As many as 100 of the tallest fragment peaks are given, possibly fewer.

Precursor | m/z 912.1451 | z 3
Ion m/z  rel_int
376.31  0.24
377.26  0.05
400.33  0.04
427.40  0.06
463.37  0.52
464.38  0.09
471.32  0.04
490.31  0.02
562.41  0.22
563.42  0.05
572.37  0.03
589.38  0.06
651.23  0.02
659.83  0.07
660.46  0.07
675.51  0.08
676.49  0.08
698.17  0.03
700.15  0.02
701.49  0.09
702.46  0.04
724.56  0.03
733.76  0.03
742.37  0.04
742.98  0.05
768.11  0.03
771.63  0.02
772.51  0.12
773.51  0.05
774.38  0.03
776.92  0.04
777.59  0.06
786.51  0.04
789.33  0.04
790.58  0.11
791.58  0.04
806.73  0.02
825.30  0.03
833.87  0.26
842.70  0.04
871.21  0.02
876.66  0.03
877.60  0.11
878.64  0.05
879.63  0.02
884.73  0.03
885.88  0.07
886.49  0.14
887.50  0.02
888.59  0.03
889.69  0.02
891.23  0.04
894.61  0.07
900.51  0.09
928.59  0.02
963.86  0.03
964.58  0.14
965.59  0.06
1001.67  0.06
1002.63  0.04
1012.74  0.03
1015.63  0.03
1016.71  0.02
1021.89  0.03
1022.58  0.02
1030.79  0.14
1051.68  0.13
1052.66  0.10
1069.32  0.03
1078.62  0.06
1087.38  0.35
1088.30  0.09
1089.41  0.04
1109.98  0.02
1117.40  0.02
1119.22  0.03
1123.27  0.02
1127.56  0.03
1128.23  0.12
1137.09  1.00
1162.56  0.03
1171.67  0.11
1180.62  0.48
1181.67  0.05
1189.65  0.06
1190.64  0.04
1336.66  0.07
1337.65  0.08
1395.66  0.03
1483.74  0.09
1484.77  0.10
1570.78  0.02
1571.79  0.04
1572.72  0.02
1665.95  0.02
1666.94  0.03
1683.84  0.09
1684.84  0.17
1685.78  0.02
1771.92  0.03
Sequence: (tmt)-AVATEANN(deam)STFFSISSSDLVSK(tmt) [70%] or (tmt)-AVATEAN(deam)NSTFFSISSSDLVSK(tmt) [30%]
Taxon: Homo sapiens; Neutral mass: 2733.413 Da
Fragment matches, taking the likeliest candidate: [(376.31, "y1"), (377.26, "y1+i"), (400.33, "b2"), (463.37, "y2"), (464.38, "y2+i"), (471.32, "b3"), (562.41, "y3"), (563.42, "y3+i"), (572.37, "b4"), (675.51, "y4"), (701.49, "b5"), (702.46, "b5+i"), (742.37, "b12²⁺"), (772.51, "b6"), (790.58, "y5"), (791.58, "y5+i"), (833.87, "b14-H2O²⁺ or b14-NH3²⁺"), (877.60, "y6"), (878.64, "y6+i"), (886.49, "b7"), (887.50, "b7+i"), (964.58, "y7"), (965.59, "y7+i"), (1001.67, "b8"), (1002.63, "b8+i"), (1030.79, "b18²⁺"), (1051.68, "y8"), (1052.66, "y8+i"), (1087.38, "b19²⁺"), (1189.65, "b10"), (1190.64, "b10+i"), (1336.66, "b11"), (1483.74, "b12"), (1484.77, "b12+i"), (1570.78, "b13"), (1683.84, "b14")]

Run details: The sample was prepared from Homo sapiens. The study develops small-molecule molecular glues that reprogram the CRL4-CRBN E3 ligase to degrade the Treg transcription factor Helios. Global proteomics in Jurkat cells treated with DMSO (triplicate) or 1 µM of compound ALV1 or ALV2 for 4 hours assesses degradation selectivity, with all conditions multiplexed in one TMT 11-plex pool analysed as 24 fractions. Recorded for this sample: run type: fraction series; strain: Jurkat; material: cells; health: T-cell acute lymphoblastic leukemia cell line; time: 4 hours; tmt channels: vehicle (DMSO) x3, ALV1 1 µM, ALV2 1 µM; fraction: 24. The peptides come from proteins digested with trypsin. Fragmentation: CID; instrument: Orbitrap Fusion Lumos. Fragment m/z values are accurate only to about 0.5.